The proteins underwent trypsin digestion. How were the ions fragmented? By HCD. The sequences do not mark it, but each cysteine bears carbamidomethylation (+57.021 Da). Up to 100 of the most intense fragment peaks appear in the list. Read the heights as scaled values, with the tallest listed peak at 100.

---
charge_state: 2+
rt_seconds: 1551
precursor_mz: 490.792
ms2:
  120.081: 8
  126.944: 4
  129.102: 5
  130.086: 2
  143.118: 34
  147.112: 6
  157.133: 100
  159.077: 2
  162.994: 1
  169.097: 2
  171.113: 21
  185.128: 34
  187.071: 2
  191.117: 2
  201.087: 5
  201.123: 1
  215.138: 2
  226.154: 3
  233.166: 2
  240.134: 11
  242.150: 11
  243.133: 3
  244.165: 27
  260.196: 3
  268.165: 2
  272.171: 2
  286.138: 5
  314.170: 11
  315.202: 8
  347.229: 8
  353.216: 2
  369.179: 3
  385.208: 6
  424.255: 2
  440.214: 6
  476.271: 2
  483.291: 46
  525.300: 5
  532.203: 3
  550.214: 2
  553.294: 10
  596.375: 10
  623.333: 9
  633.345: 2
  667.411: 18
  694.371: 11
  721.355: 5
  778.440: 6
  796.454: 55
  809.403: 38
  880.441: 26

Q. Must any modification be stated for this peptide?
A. None to report.

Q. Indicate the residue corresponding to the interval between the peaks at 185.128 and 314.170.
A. Gap 129.042: glutamate (E), residue mass 129.043.

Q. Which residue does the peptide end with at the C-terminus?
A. Lysine, i.e. K.

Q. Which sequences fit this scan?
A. AIEALPAAPK (99%)

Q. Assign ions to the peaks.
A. 157.133 is a2; 796.454 is y8; 483.291 is y5; 185.128 is b2; 244.165 is y2; 667.411 is y7; 242.150 is y5(2+); 240.134 is int PAA; 314.170 is b3; 596.375 is y6; 315.202 is y3; 147.112 is y1; 385.208 is b4; 778.440 is y8-18; 201.087 is int EA; 129.102 is y1-18; 243.133 is int IE; 226.154 is y2-18; 353.216 is int ALPA; 130.086 is y1-17; 215.138 is int IE-28; 169.097 is int PA
Likely co-fragmented peptide: VADAFESIK, charge 2, m/z 490.26; its peaks: 171.113 is b2; 260.196 is y2; 286.138 is b3; 347.229 is y3; 476.271 is y4; 694.371 is y6; 809.403 is y7; 880.441 is y8